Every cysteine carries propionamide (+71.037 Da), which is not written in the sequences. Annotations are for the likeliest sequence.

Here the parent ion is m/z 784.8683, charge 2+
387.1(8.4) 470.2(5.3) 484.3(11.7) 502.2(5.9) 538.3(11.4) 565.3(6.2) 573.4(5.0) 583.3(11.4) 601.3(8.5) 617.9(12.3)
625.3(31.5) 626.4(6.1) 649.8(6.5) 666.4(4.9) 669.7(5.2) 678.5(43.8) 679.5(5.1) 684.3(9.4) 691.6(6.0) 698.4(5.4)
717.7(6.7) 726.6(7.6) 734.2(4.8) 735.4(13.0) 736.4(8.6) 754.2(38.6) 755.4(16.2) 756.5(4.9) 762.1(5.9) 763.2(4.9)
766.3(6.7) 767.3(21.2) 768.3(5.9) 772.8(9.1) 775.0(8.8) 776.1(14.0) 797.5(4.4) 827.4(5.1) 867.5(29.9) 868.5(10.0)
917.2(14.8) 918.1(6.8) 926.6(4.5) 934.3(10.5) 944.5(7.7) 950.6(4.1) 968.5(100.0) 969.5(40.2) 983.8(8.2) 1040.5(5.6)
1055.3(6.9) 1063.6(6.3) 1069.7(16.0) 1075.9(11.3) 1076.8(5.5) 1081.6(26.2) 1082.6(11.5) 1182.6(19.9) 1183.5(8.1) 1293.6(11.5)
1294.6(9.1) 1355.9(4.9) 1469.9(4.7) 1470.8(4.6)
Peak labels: y4 = 538.3, y5 +S = 625.3, y6 +E = 754.2, y7 +L = 867.5, y8 +T = 968.5, y9 +I = 1081.6, y10 +T = 1182.6, y13++ +N(deam)GD = 735.4, b4 = 387.1, b6 +TI = 601.3, b9 +TLE = 944.5, b12 +SFD = 1293.6, y8-H2O = 950.6, y9-H2O = 1063.6, b5-H2O = 470.2, b6-H2O = 583.3, b7-H2O = 684.3, b8-H2O = 797.5, a6 = 573.4, p-H2O++ = 776.1, y5 isotope = 626.4, y6 isotope = 755.4, y7 isotope = 868.5, y8 isotope = 969.5, y9 isotope = 1082.6, y10 isotope = 1183.5, b12 isotope = 1294.6
Peptide candidates:
  VN(deam)GDTITLESFDEK 0.65
  something unlisted 0.35

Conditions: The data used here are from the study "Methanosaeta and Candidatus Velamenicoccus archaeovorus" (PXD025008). Recorded for this sample: run type: fraction series; organism: Methanosaeta and Candidatus Velamenicoccus archaeovorus (enrichment culture); material: cells; medium: methanogenic medium with limonene as carbon source; extract: 10 000 S pellet (10kS cells); fraction: gel slice 10. Protein cleavage by trypsin. How were the spectra acquired? On LTQ Orbitrap Velos, using CID. MS2 resolution: low (0.5 m/z tolerance).